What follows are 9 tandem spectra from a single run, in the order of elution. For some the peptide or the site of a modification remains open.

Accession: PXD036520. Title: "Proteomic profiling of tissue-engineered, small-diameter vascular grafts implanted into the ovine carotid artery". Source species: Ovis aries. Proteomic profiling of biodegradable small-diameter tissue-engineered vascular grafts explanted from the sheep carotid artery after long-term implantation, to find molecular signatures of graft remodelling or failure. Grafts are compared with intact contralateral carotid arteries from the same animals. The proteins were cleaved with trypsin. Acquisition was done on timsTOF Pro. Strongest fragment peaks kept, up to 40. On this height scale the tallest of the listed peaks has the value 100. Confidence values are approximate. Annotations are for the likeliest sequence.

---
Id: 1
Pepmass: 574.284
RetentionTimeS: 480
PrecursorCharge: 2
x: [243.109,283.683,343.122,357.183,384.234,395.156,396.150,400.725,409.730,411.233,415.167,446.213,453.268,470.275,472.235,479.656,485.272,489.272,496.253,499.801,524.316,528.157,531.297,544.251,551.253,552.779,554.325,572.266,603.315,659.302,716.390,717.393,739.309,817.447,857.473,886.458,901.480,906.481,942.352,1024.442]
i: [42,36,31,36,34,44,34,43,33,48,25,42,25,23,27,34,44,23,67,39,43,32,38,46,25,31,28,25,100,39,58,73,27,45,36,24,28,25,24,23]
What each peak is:
489.272 → y(4)
603.315 → y(5)
716.390 → y(6)
817.447 → y(7)
659.302 → b(7)
472.235 → y(4)-NH3
886.458 → y(8)-H2O
Best candidate: ADGSTINQN(+0.98)VK [50%]; ADGSTINQ(+0.98)NVK [15%]; ADGSTIN(+0.98)QNVK [10%]; another sequence or form [25%]
Positional isomers that this scan does not fully resolve.
Measured neutral mass: 1146.553 Da

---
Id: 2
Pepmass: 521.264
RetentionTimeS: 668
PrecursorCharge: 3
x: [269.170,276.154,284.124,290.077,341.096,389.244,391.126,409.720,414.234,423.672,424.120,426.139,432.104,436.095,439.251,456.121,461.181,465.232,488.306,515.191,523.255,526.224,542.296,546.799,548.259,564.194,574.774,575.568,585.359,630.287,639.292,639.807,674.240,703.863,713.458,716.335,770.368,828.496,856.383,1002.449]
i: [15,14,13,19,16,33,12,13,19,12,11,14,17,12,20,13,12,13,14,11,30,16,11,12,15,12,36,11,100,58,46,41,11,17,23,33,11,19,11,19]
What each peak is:
276.154 → y(2)
488.306 → y(4)
585.359 → y(5)
713.458 → y(6)
574.774 → y(9)²⁺
639.292 → y(10)²⁺
414.234 → b(3)
630.287 → y(10)-H2O²⁺
436.095 → C(+57.02)C(+57.02)D internal
439.251 → PVLE internal
Best candidate: (+43.01)-LKEC(+57.02)C(+57.02)DKPVLEK [70%]; LK(+43.01)EC(+57.02)C(+57.02)DKPVLEK [20%]
Positional isomers that this scan does not fully resolve.
Measured neutral mass: 1560.770 Da

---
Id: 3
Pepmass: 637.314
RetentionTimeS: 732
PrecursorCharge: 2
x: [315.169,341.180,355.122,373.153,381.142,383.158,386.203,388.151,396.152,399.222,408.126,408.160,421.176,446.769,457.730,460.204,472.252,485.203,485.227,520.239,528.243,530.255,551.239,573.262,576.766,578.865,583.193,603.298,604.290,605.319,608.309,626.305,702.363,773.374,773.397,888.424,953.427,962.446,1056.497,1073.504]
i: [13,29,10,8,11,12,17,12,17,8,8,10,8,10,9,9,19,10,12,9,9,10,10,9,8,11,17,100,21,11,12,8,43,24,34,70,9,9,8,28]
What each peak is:
472.252 → y(4)
603.298 → y(5)
702.363 → y(6)
773.397 → y(7)
888.424 → y(8)
1073.504 → y(10)
315.169 → b(3)
386.203 → b(4)
341.180 → y(3)-NH3
Best candidate: LSNADAVMNNPK [99%]
Intensity explained: 51% | Measured neutral mass: 1272.613 Da | Order not fixed by the main ion series: L1-S2, N9-K12

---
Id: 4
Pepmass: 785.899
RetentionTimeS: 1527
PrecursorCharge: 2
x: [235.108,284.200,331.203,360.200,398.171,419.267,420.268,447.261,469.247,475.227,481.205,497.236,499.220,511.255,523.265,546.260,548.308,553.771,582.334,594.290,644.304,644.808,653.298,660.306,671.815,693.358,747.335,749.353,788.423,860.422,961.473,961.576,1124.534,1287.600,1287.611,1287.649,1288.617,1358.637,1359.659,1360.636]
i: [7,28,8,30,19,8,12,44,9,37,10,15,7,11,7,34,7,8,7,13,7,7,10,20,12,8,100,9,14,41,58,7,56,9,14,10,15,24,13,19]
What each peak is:
360.200 → y(3)
475.227 → y(4)
546.260 → y(5)
660.306 → y(6)
747.335 → y(7)
860.422 → y(8)
961.473 → y(9)
1124.534 → y(10)
1287.600 → y(11)
644.304 → y(11)²⁺
1358.637 → y(12)
284.200 → b(3)
447.261 → b(4)
553.771 → y(10)-H2O²⁺
693.358 → b(6)-H2O
419.267 → a(4)
235.108 → AY internal
398.171 → AYY internal
499.220 → AYYT internal
644.808 → y(11)²⁺+i
Best candidate: LVAYYTLSNAN(+0.98)GQR [98%]
Intensity explained: 71% | Measured neutral mass: 1569.783 Da | Order not fixed by the main ion series: L1-V2, G12-R14

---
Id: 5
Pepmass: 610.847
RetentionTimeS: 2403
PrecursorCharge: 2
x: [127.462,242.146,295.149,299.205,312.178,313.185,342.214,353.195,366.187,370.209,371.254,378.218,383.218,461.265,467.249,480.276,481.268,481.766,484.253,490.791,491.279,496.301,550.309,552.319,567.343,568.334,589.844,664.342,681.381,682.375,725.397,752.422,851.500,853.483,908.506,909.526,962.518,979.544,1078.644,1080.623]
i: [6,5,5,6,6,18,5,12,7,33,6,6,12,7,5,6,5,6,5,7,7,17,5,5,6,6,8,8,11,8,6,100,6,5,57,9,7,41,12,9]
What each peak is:
312.178 → y(2)
383.218 → y(3)
496.301 → y(4)
567.343 → y(5)
681.381 → y(6)
752.422 → y(7)
851.500 → y(8)
908.506 → y(9)
979.544 → y(10)
242.146 → b(2)
313.185 → b(3)
370.209 → b(4)
725.397 → b(8)
909.526 → b(10)
295.149 → y(2)-NH3
366.187 → y(3)-NH3
550.309 → y(5)-NH3
664.342 → y(6)-NH3
962.518 → y(10)-NH3
481.766 → y(10)-NH3²⁺
342.214 → a(4)
Best candidate: (+43.01)-VVAGVANALAHR [90%]
Intensity explained: 74% | Measured neutral mass: 1219.679 Da | Order not fixed by the main ion series: V1-V2, H11-R12

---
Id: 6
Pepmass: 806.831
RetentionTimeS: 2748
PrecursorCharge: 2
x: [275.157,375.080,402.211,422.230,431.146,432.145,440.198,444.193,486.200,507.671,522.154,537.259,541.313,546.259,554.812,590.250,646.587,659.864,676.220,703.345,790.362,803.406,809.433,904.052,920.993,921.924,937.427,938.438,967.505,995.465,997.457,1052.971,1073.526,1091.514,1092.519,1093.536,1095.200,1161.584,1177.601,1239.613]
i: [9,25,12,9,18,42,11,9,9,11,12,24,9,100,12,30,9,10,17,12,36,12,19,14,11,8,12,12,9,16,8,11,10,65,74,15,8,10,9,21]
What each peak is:
590.250 → y(5)
703.345 → y(6)
790.362 → y(7)
937.427 → y(8)
1091.514 → y(10)
546.259 → y(10)²⁺
375.080 → b(3)
522.154 → b(4)
676.220 → b(6)
537.259 → y(10)-H2O²⁺
938.438 → y(8)+i
1092.519 → y(10)+i
Best candidate: C(+39.99)AC(+57.02)FPGFSLQDDGR [40%]; another sequence or form [60%]
Measured neutral mass: 1611.647 Da

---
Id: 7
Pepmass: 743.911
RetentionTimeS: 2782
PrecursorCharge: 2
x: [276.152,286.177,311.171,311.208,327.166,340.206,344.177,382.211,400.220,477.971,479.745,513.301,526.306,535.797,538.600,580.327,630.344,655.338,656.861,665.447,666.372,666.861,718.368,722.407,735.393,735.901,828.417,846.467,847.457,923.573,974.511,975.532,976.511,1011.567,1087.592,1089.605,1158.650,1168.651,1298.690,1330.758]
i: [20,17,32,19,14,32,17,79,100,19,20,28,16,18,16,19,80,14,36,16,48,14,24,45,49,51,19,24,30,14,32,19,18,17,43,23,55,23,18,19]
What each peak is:
276.152 → y(2)
718.368 → y(6)
846.467 → y(7)
974.511 → y(8)
1087.592 → y(9)
1158.650 → y(10)
630.344 → y(11)²⁺
400.220 → b(4)
513.301 → b(5)
1011.567 → b(9)
535.797 → y(9)-NH3²⁺
656.861 → y(12)-H2O²⁺
311.171 → b(3)-H2O
382.211 → b(4)-H2O
735.393 → p-NH3²⁺
286.177 → TAL internal
735.901 → p-NH3²⁺+i
Best candidate: (+43.01)-LATALQKLEEAEK [85%]; another sequence or form [15%]
Intensity explained: 59% | Measured neutral mass: 1485.807 Da | Order not fixed by the main ion series: L1-A2, L8-E9, E10-A11, E12-K13

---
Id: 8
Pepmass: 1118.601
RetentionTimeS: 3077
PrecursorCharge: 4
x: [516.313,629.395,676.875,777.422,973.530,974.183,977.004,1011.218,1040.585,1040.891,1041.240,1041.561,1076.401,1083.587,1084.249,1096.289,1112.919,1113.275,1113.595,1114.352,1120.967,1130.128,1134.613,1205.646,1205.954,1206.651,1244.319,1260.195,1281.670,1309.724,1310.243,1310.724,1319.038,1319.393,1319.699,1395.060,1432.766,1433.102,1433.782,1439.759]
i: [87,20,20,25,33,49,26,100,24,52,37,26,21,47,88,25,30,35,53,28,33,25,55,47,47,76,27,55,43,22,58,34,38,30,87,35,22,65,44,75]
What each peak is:
516.313 → y(4)
629.395 → y(5)
1134.613 → y(9)
1205.646 → y(10)
676.875 → y(11)²⁺
1439.759 → y(12)
973.530 → b(17)²⁺
1130.128 → b(21)²⁺
1260.195 → b(23)²⁺
1309.724 → b(24)²⁺
1011.218 → b(28)³⁺
1112.919 → b(31)³⁺
1319.038 → b(36)³⁺
1395.060 → b(38)³⁺
1432.766 → b(39)³⁺
1206.651 → y(10)+i
1433.102 → b(39)³⁺+i
Best candidate: ALPQHLKPFETLLSQNKGGQAFIVGDQISFADYNLLDLLR via the M+1 peak [70%]; ALPQHLKPFETLLSQNKGGQAFIVGDQ(+0.98)ISFADYNLLDLLR [15%]; another sequence or form [15%]
Either deamidation, or the instrument picked a heavier isotope.
Measured neutral mass: 4470.375 Da (M+1 peak)

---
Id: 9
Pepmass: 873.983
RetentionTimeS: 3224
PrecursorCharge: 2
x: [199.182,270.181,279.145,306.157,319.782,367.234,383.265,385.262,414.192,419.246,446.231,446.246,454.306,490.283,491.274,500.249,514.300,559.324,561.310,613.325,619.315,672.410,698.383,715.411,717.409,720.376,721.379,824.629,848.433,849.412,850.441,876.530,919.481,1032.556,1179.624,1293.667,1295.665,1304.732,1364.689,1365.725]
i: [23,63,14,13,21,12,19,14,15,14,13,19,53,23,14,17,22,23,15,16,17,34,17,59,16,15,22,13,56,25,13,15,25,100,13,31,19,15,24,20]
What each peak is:
306.157 → y(2)
419.246 → y(3)
490.283 → y(4)
619.315 → y(5)
720.376 → y(6)
848.433 → y(7)
919.481 → y(8)
1032.556 → y(9)
1179.624 → y(10)
1293.667 → y(11)
1364.689 → y(12)
270.181 → b(2)
383.265 → b(3)
454.306 → b(4)
715.411 → b(6)
698.383 → b(6)-NH3
Best candidate: (+43.01)-ILLANFLAQTEALMR [90%]
Intensity explained: 56% | Measured neutral mass: 1745.951 Da | Order not fixed by the main ion series: I1-L2, M14-R15